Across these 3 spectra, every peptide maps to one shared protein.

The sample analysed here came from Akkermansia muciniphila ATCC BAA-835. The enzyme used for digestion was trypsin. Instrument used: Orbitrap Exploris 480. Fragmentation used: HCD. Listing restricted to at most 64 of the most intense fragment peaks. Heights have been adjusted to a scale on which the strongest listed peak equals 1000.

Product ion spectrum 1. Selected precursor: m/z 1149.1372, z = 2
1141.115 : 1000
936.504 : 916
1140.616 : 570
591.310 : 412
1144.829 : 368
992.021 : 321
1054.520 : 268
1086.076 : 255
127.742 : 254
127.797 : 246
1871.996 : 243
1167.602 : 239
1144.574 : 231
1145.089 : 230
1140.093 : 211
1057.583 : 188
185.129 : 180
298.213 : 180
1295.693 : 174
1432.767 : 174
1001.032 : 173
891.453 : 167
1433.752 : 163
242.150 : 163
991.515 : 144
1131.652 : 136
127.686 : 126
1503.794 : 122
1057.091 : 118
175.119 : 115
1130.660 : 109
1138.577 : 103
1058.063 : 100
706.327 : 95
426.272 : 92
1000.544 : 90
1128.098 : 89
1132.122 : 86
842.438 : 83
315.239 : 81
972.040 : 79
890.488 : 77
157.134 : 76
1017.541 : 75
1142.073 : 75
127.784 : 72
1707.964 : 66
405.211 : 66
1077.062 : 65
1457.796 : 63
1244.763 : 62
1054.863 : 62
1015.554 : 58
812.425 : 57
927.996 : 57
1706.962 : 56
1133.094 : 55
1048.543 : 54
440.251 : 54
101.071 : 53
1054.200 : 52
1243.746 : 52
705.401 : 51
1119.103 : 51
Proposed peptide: ALIQPGTLAHKLYGKDSVTER, high
Assignments: 101.07: Imm-Q; 157.13: a2; 175.12: y1; 185.13: b2; 242.15: internal IQ; 298.21: b3; 405.21: y3; 426.27: b4; 440.25: internal PGTLA; 591.31: y5; 891.45: y8; 928.00: y17-NH3^2+; 936.50: y17^2+; 992.02: y18-NH3^2+; 1000.54: y18^2+; 1054.52: y9; 1130.66: b11; 1140.62: precursor-NH3^2+; 1141.12: precursor-NH3^2+ isotope; 1167.60: y10; 1243.75: b12; 1295.69: y11; 1432.77: y12; 1503.79: y13; 1706.96: b16; 1707.96: b16 isotope; 1872.00: y17

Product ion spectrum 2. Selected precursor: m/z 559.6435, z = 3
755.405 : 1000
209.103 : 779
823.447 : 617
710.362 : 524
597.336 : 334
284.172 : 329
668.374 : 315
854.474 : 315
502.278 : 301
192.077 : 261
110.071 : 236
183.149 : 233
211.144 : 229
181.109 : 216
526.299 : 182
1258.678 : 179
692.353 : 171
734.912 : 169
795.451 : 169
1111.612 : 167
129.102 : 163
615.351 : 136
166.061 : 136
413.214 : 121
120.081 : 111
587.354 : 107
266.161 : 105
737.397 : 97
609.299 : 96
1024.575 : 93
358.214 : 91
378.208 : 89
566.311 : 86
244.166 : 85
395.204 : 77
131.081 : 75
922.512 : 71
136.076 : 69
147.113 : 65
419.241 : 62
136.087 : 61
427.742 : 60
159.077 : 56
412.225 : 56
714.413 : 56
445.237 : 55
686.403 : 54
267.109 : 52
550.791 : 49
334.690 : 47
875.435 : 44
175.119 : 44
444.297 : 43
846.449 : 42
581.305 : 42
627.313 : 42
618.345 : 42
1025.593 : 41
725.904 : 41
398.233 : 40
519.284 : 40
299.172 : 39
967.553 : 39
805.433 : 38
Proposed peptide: AHPLFSGLVSAALEHK, high
Assignments: 110.07: Imm-H; 120.08: Imm-F; 129.10: y1-H2O; 131.08: internal SA-CO; 147.11: y1; 159.08: internal SA; 181.11: a2; 183.15: internal PL-CO; 209.10: b2; 211.14: internal PL; 266.16: y2-H2O; 267.11: internal EH; 284.17: y2; 299.17: y5^2+; 334.69: y6^2+; 358.21: internal PLF; 378.21: y7^2+; 395.20: y3-H2O; 412.23: b8^2+; 413.21: y3; 419.24: b4; 427.74: y8^2+; 526.30: y4; 566.31: b5; 597.34: y5; 615.35: internal PLFSGL; 668.37: y6; 692.35: b7-H2O; 710.36: b7; 725.90: y14-H2O^2+; 734.91: y14^2+; 737.40: y7-H2O; 755.41: y7; 795.45: a8; 805.43: b8-H2O; 823.45: b8; 854.47: y8; 922.51: b9; 967.55: y9; 1024.58: y10; 1111.61: y11; 1258.68: y12

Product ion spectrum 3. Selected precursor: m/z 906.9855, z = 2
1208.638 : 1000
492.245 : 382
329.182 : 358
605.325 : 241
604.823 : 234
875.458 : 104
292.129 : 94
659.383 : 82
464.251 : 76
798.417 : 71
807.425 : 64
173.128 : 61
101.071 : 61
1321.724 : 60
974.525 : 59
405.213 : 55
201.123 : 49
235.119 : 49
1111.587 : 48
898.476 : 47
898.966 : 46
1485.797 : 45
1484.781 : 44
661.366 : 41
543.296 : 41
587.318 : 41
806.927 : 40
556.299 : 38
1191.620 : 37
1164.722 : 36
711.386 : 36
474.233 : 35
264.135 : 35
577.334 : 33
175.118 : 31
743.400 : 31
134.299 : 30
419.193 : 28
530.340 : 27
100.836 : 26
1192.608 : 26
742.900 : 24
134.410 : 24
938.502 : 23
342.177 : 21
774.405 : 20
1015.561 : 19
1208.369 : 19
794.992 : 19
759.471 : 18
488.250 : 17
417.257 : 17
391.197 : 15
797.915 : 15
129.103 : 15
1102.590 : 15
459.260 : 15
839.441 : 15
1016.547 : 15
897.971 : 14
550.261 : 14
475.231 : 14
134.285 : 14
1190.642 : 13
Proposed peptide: TVQYIPHVTDEIKNR, high
Assignments: 101.07: Imm-Q; 173.13: a2; 175.12: y1; 201.12: b2; 235.12: internal PH; 264.14: internal QY-CO; 292.13: internal QY; 329.18: b3; 391.20: internal VQY; 405.21: internal QYI; 417.26: y3; 464.25: a4; 474.23: b4-H2O; 492.25: b4; 530.34: y4; 550.26: internal PHVTD; 556.30: y9^2+; 577.33: a5; 587.32: b5-H2O; 604.82: y10^2+; 605.33: b5; 659.38: y5; 661.37: y11^2+; 742.90: y12^2+; 743.40: y12^2+ isotope; 774.41: y6; 797.92: y13-H2O^2+; 798.42: y13-NH3^2+; 806.93: y13^2+; 807.43: y13^2+ isotope; 839.44: b7; 875.46: y7; 897.97: precursor-H2O^2+; 898.48: precursor-NH3^2+; 938.50: b8; 974.53: y8; 1111.59: y9; 1191.62: y10-NH3; 1208.64: y10; 1321.72: y11; 1484.78: y12; 1485.80: y12 isotope

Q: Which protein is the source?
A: CTP synthase (pyrG, B2ULX0).

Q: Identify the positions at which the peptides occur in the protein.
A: TVQYIPHVTDEIKNR (110-124), ALIQPGTLAHKLYGKDSVTER (438-458), AHPLFSGLVSAALEHK (517-532).

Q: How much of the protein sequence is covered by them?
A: 52 out of 535 residues (10%).